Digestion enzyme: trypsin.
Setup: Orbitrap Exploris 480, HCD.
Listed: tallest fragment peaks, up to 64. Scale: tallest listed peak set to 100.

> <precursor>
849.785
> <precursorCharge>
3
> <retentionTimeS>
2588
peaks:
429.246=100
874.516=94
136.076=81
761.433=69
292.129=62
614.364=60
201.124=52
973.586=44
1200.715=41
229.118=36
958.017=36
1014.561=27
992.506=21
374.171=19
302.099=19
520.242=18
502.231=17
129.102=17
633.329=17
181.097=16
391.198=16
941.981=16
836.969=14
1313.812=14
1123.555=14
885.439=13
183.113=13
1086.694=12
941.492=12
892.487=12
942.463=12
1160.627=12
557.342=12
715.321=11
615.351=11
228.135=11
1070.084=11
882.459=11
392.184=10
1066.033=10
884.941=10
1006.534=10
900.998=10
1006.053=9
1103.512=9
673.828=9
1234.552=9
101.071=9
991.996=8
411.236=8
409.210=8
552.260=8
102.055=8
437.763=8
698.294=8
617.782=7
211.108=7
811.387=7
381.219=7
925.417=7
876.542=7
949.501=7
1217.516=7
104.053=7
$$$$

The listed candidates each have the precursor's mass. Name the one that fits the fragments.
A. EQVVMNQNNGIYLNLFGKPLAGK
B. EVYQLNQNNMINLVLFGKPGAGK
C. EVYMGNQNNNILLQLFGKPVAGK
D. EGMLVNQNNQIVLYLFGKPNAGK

B

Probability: 0.99
Fragment matches:
429.246 → y5
874.516 → y9
136.076 → immonium Y
761.433 → y8
292.129 → int(YQ)
614.364 → y7
201.124 → a2
973.586 → y10
1200.715 → y12
229.118 → b2
958.017 → y18 2+
1014.561 → y19 2+
374.171 → b3-H2O
520.242 → b4
502.231 → b4-H2O
129.102 → y1-H2O
633.329 → b5
391.198 → int(VYQ)
836.969 → y16 2+
892.487 → y17-NH3 2+
557.342 → y6
228.135 → int(LN)
1070.084 → y20-NH3 2+
392.184 → b3
900.998 → y17 2+
1006.053 → y19-NH3 2+
1103.512 → b9
1234.552 → b10
101.071 → immonium Q
102.055 → a1
437.763 → y9 2+
211.108 → b2-H2O
381.219 → y8 2+
949.501 → y18-NH3 2+
104.053 → immonium M